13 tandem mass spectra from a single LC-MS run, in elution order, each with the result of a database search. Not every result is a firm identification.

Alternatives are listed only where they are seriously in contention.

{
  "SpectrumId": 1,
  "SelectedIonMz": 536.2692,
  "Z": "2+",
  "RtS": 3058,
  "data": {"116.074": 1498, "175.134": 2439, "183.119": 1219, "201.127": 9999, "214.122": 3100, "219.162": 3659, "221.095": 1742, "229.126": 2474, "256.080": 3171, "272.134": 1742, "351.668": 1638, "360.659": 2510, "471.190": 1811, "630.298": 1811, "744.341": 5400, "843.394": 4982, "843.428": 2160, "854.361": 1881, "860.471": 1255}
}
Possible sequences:
- DIVNYYER (0.90)
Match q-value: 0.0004
Marked peaks: 201.13 is a2, 214.12 is int VN, 229.13 is b2, 630.30 is y4, 744.34 is y5, 843.39 is y6

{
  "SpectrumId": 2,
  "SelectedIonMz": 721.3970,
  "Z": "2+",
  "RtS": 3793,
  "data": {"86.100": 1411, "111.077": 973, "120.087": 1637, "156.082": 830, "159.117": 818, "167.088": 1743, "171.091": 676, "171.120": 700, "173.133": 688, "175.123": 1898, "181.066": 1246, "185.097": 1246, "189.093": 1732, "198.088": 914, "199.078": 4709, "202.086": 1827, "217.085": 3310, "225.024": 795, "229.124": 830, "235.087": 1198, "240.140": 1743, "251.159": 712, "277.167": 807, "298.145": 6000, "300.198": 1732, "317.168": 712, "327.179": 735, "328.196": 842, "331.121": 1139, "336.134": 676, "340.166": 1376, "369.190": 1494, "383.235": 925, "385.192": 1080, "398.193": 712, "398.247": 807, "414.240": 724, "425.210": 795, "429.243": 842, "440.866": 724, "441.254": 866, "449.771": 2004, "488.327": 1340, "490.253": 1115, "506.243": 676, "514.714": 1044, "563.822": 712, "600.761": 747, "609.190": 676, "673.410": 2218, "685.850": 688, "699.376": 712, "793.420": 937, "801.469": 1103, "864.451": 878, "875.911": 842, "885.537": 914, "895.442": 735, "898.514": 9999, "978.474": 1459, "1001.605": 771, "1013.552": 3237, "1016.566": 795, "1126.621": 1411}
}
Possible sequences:
- ESVLDPQGQTVLR (0.99)
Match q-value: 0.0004
Marked peaks: 175.12 is y1, 189.09 is a2, 199.08 is b2-H2O, 217.09 is b2, 229.12 is int LD, 298.15 is b3-H2O, 300.20 is int SVL, 328.20 is int VLD, 429.24 is b4, 441.25 is y8-NH3 2+, 449.77 is y8 2+, 488.33 is y4, 563.82 is y10 2+, 673.41 is y6, 801.47 is y7, 898.51 is y8, 1013.55 is y9, 1126.62 is y10

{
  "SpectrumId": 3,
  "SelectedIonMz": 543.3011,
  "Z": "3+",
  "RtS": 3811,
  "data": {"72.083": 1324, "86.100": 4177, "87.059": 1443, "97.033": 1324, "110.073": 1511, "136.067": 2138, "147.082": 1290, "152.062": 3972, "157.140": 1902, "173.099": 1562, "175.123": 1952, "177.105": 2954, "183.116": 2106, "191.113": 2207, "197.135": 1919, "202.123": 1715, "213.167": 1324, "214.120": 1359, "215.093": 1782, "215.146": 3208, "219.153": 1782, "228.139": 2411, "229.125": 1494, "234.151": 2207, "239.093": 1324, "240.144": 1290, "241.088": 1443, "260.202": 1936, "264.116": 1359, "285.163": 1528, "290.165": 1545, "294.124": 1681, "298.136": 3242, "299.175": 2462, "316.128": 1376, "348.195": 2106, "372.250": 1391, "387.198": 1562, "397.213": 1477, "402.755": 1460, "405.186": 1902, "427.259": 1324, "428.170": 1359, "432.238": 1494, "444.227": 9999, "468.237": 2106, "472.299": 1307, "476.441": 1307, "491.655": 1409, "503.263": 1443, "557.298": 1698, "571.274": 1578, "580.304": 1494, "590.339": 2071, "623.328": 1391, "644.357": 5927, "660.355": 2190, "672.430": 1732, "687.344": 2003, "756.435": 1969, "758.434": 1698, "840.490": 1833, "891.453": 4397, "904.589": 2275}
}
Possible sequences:
- EKSGGEVIAISLGPDR (0.90)
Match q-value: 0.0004
Marked peaks: 72.08 is imm. V, 86.10 is imm. L/I, 173.10 is b3 2+, 175.12 is y1, 240.14 is b2-H2O, 387.20 is y3, 444.23 is y4, 557.30 is y5, 644.36 is y6, 687.34 is b7

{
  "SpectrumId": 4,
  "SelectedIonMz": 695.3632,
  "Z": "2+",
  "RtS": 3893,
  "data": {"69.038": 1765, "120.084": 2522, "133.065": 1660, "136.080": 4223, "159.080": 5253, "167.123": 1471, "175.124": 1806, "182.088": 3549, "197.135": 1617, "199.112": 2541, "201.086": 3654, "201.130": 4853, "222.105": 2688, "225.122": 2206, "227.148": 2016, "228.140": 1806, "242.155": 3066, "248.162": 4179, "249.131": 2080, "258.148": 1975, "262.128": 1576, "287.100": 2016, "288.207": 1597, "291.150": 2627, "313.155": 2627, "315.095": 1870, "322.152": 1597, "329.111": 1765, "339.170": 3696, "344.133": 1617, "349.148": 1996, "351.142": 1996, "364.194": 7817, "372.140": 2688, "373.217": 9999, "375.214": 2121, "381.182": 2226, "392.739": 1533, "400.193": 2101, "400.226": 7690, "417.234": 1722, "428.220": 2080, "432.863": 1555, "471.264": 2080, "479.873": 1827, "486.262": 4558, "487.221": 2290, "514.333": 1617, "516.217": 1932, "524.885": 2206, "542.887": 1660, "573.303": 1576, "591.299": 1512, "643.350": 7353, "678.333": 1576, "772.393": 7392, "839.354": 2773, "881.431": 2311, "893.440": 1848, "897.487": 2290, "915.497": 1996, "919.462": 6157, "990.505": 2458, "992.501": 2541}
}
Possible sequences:
- SALQAFEGVNPEK (0.99)
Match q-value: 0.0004
Marked peaks: 120.08 is imm. F, 159.08 is b2, 258.15 is y2-H2O, 373.22 is y3, 400.19 is int EGVN, 400.23 is b4, 471.26 is b5, 643.35 is y6, 772.39 is y7, 919.46 is y8, 990.51 is y9

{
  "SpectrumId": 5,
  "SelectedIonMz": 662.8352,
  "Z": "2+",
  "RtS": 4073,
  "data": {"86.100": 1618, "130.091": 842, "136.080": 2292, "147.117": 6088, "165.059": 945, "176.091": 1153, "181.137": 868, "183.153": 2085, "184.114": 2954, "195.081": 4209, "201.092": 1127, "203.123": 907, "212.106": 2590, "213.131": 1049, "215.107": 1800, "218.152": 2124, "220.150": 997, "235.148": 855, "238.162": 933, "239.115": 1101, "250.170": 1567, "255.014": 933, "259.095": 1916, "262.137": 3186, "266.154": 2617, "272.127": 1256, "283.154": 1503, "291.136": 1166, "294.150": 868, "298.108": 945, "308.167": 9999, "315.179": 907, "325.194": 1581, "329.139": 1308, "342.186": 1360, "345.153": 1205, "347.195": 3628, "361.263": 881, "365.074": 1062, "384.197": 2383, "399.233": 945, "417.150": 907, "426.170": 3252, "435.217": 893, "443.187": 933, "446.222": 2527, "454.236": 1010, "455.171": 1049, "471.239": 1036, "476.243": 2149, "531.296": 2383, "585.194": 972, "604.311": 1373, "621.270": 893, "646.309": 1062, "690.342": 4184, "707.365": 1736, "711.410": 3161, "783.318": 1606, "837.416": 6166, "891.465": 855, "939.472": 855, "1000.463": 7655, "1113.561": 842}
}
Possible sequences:
- NPIYFDVEEAK (0.99)
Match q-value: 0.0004
Marked peaks: 86.10 is imm. L/I, 130.09 is y1-NH3, 136.08 is imm. Y, 147.12 is y1, 184.11 is a2, 195.08 is b2-NH3, 201.09 is int EA, 212.11 is b2, 215.11 is int DV, 218.15 is y2, 259.10 is int EE, 308.17 is b3-NH3, 325.19 is b3, 347.20 is y3, 426.17 is int YFD, 471.24 is b4-NH3, 476.24 is y4, 690.34 is y6, 837.42 is y7, 1000.46 is y8, 1113.56 is y9

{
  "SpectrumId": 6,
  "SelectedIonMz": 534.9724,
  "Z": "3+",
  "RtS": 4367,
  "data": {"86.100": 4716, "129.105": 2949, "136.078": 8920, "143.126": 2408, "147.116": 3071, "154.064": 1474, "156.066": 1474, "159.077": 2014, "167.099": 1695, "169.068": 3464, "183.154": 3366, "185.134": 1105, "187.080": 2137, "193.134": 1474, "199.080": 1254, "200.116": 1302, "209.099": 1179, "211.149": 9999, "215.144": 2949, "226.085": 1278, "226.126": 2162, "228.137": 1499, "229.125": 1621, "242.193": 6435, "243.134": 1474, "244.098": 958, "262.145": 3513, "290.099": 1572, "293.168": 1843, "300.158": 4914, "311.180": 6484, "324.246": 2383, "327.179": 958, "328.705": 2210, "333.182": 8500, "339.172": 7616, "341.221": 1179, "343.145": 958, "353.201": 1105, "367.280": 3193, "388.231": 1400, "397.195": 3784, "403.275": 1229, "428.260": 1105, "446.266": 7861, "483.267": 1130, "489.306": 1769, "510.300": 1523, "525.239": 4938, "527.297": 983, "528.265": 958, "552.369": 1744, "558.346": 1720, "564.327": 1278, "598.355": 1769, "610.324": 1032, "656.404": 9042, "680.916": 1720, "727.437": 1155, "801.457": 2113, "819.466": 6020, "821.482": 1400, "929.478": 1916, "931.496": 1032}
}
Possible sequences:
- EGGIGEIKYPLIADK (0.99)
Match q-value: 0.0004
Marked peaks: 86.10 is imm. L/I, 129.11 is y1-H2O, 136.08 is imm. Y, 147.12 is y1, 159.08 is a2, 167.10 is y3 2+, 169.07 is b2-H2O, 183.15 is int PL-CO, 185.13 is int IA, 187.08 is b2, 211.15 is int PL, 215.14 is int EI-CO, 226.09 is b3-H2O, 228.14 is int GGI, 242.19 is int IK, 243.13 is int EI, 244.10 is b3, 262.15 is y2, 300.16 is int IGE, 328.71 is y6 2+, 333.18 is y3, 339.17 is b4-H2O, 428.26 is y4-H2O, 446.27 is y4, 510.30 is int PLIAD, 525.24 is b6-H2O, 656.40 is y6, 801.46 is y7-H2O, 819.47 is y7, 929.48 is b9-H2O

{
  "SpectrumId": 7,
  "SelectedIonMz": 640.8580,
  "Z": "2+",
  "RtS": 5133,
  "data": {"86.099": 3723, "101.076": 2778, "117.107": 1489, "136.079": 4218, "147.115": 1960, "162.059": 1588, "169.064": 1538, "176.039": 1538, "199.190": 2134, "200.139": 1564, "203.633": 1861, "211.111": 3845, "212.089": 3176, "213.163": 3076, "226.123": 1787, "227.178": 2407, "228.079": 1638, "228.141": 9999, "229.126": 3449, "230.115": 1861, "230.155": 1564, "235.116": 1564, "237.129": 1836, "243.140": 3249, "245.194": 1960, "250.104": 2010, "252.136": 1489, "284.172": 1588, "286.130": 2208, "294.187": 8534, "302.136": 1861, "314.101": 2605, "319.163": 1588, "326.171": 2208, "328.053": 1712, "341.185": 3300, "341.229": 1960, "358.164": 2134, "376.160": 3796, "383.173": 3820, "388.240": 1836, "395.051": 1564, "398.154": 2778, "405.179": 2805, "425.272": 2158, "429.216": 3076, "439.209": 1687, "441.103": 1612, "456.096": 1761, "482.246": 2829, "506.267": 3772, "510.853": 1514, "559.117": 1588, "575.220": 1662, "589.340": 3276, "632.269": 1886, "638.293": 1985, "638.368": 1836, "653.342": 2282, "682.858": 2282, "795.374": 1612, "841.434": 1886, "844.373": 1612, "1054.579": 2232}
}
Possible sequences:
- VQIVTSFPDFK (0.99)
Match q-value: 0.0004
Marked peaks: 86.10 is imm. L/I, 147.12 is y1, 200.14 is a2, 211.11 is b2-NH3, 228.14 is b2, 294.19 is y2, 341.23 is b3, 506.27 is y4, 653.34 is y5, 841.43 is y7

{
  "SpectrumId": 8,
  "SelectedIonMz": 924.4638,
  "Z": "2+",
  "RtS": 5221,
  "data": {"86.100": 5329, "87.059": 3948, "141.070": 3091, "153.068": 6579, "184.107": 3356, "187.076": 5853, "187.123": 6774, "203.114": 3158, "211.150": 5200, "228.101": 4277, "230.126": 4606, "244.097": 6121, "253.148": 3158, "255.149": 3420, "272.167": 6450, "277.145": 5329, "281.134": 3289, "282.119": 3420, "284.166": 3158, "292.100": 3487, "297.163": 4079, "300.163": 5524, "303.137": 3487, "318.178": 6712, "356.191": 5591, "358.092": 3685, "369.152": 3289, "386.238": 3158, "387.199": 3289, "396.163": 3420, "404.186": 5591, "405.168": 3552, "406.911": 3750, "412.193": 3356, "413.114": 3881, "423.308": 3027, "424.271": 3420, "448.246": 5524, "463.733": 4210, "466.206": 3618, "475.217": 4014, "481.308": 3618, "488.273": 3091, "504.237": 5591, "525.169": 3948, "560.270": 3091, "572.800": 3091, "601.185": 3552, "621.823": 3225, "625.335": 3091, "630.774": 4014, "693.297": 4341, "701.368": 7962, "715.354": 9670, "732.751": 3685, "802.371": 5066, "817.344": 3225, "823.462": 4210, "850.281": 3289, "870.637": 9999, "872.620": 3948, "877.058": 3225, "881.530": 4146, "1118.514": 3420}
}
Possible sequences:
- KPNPYDSTQSIIGELGE (0.90)
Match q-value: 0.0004
Marked peaks: 86.10 is imm. L/I, 87.06 is imm. N, 187.08 is y2-H2O, 300.16 is y3-H2O, 318.18 is y3, 504.24 is y5, 701.37 is b13 2+, 715.35 is b6, 802.37 is b7, 1118.51 is b10

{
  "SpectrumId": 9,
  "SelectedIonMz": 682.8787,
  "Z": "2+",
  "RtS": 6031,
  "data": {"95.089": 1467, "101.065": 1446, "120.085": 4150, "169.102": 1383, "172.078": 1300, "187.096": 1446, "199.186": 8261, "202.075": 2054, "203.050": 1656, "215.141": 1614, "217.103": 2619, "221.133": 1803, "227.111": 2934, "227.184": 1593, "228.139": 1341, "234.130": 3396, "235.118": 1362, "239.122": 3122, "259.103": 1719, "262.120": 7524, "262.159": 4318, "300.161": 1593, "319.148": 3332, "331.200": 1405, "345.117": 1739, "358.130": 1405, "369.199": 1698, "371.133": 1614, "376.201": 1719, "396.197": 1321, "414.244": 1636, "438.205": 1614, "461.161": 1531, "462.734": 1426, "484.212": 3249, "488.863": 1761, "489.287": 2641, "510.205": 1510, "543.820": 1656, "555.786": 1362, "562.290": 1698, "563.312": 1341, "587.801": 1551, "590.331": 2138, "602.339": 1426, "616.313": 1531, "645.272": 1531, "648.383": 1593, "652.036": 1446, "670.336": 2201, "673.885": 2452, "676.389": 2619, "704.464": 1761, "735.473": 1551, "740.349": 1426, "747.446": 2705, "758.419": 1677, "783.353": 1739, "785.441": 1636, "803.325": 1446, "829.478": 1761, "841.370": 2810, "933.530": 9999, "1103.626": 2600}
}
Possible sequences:
- NFGIGGDGVIFIR (0.90)
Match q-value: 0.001
Marked peaks: 120.09 is imm. F, 228.14 is int GIG, 234.13 is a2, 262.12 is b2, 319.15 is b3, 543.82 is y11-NH3 2+, 673.89 is precursor-H2O 2+, 704.46 is y6, 933.53 is y9, 1103.63 is y11

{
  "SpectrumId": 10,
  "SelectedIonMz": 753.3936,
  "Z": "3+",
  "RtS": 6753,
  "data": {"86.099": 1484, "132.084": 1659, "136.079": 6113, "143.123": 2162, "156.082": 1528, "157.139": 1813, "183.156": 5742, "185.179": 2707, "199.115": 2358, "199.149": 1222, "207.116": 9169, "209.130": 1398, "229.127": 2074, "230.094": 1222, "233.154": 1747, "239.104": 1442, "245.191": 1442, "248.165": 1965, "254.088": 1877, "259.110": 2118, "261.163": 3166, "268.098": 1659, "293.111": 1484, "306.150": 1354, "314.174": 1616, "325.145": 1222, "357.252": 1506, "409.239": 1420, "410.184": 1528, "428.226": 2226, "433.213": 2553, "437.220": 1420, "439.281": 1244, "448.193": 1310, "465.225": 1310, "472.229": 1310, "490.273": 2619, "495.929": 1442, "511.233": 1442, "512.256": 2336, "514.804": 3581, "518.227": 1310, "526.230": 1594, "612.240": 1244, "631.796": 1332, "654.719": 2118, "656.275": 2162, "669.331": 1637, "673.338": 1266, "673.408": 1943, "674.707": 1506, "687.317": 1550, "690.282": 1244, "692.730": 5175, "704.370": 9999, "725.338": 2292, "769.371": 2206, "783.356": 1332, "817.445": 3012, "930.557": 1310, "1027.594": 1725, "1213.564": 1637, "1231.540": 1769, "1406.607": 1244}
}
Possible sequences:
- AYGYSNIYELGPLLDVNQTK (0.90)
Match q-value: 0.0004
Marked peaks: 86.10 is imm. L/I, 136.08 is imm. Y, 207.12 is a2, 248.17 is y2, 409.24 is y7 2+, 490.27 is y4, 656.28 is b6, 687.32 is y6-NH3, 704.37 is y6, 769.37 is b7, 817.45 is y7, 930.56 is y8, 1027.59 is y9, 1213.56 is b11-H2O, 1231.54 is b11

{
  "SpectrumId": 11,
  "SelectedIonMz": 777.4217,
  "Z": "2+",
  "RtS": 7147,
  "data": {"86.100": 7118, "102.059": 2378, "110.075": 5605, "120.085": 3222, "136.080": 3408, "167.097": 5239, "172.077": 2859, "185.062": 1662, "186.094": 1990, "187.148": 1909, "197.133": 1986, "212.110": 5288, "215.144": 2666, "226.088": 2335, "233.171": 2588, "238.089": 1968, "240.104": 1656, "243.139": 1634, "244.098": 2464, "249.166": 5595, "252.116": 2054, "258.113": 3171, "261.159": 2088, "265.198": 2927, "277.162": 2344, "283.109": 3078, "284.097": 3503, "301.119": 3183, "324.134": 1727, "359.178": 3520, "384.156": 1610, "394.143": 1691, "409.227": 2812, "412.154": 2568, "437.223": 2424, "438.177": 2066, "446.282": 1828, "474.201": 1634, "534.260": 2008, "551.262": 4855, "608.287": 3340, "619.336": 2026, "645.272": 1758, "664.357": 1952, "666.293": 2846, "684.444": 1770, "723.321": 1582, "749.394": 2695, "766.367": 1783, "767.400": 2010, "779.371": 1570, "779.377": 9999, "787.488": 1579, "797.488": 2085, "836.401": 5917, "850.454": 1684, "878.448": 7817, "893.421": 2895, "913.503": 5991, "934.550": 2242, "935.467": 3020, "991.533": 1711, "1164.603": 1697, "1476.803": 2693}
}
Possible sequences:
- IYIDDFLIDASIR (0.90)
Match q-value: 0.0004
Marked peaks: 86.10 is imm. L/I, 120.09 is imm. F, 136.08 is imm. Y, 249.17 is a2, 277.16 is b2, 446.28 is y4, 787.49 is y7, 934.55 is y8, 1164.60 is y10

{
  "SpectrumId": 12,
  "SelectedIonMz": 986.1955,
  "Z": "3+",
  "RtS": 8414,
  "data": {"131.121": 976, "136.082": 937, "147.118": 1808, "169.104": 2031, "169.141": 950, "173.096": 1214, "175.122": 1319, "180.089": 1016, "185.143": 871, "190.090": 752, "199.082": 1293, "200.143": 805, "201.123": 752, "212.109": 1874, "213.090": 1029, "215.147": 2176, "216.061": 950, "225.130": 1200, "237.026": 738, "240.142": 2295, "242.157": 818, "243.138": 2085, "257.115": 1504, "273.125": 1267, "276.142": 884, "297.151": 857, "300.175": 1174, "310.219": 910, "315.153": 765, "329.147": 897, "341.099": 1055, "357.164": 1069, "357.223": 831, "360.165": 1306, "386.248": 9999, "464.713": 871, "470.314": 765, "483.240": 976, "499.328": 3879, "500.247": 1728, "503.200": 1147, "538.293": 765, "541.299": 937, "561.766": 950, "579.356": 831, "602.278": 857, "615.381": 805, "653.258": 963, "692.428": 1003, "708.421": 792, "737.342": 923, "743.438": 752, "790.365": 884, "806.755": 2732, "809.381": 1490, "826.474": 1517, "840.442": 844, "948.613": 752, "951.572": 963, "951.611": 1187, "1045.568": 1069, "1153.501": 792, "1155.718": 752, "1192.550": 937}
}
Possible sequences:
- IASGQM[Oxidation]FGPDTAVELQLLELEQAIPAAK (0.60)
- none of these (0.40)
Marked peaks: 147.12 is y1, 200.14 is y2-H2O, 201.12 is y2-NH3, 329.15 is int EQA, 386.25 is y4, 499.33 is y5, 790.37 is b8-H2O, 1192.55 is b12

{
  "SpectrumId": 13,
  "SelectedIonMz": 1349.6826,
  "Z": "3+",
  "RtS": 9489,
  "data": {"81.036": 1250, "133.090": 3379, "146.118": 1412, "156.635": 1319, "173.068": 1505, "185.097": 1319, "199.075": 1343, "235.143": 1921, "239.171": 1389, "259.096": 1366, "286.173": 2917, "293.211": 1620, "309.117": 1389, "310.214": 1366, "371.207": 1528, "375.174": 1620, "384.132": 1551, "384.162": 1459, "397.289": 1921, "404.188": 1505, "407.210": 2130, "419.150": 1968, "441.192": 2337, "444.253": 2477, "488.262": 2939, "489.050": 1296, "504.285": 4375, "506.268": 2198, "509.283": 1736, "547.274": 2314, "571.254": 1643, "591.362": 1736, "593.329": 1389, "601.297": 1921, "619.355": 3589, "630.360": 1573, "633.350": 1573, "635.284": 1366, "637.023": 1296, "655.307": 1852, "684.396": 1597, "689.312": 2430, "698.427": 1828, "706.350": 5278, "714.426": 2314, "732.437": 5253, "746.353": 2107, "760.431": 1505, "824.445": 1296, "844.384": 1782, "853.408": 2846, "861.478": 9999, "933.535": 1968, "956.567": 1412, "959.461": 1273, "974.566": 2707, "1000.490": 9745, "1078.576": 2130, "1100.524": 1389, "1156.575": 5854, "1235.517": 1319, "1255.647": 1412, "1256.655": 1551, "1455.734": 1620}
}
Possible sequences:
- VYATALLELAQEANSLESTEEELSSLVGVFFSDDTIR (0.90)
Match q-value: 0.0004
Marked peaks: 235.14 is a2, 259.10 is int EE, 419.15 is int SDDT, 488.26 is b5-H2O, 504.29 is y4, 506.27 is b5, 591.36 is a6, 601.30 is y5-H2O, 619.36 is b6, 689.31 is y6-NH3, 706.35 is y6, 714.43 is b7-H2O, 732.44 is b7, 853.41 is y7, 861.48 is b8, 956.57 is b9-H2O, 974.57 is b9, 1000.49 is y8, 1156.58 is y10, 1255.65 is y11, 1256.66 is y11 13C, 1455.73 is y13

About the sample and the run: Leptospira biflexa cell proteins separated by SDS-PAGE; lanes cut into sections, in-gel digested, analysed by LC-MS/MS on a Q Exactive. Conditions of this sample: organism: Leptospira biflexa; strain: serovar Patoc strain Patoc 1 (Paris); fraction: gel section 9. Cleavage enzyme: trypsin. These spectra were measured on Q Exactive.